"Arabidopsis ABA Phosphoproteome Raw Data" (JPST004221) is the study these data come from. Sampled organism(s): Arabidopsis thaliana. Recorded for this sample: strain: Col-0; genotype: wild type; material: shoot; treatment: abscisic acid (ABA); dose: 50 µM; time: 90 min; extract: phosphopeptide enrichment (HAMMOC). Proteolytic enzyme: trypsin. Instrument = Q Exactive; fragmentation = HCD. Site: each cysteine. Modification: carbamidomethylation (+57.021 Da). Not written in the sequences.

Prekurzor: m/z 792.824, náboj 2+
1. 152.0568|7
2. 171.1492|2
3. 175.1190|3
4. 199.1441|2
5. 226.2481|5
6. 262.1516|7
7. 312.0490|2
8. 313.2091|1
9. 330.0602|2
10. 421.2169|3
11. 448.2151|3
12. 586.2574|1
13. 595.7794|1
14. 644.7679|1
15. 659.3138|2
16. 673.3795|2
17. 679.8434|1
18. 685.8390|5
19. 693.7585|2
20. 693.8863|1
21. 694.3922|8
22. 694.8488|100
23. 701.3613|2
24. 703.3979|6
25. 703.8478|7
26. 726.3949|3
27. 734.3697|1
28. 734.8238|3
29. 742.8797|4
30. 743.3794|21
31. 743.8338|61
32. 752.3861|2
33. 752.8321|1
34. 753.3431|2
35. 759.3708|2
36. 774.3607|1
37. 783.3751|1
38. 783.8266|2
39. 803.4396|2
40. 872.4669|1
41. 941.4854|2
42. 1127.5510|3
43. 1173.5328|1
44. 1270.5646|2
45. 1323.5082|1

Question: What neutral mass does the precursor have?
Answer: 1583.633 Da. Working: subtract the proton mass 1.00728 from the m/z, then multiply by 2.

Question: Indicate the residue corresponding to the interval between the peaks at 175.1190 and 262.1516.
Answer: The residue mass of serine (S) is 87.0320, which matches the gap of 87.0326.

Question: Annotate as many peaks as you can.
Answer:
| m/z | ion |
|---|---|
| 175.1190 | y1 +R |
| 262.1516 | y2 +S |
| 448.2151 | y4 +GE |
| 693.7585 | y11 2+ |
| 199.1441 | b2 +VV |
| 803.4396 | b7 |
| 1323.5082 | b11 |
| 644.7679 | y11-H3PO4 2+ |
| 872.4669 | b8-H3PO4 |
| 171.1492 | a2 |
| 743.8338 | p-H3PO4 2+ |
| 783.8266 | p-H2O 2+ |

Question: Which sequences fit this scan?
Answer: VVFSDRVS(ph)S(ph)GESR
Match confidence: strong, 85%
Not ruled out: VVFS(ph)DRVSS(ph)GESR (very weak, 15%)
Positional isomers that this scan does not fully resolve.

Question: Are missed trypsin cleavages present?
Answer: 1 skipped, after R6.

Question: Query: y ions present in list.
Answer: y1, y2, y4 and y11.

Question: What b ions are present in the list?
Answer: b2, b7 and b11.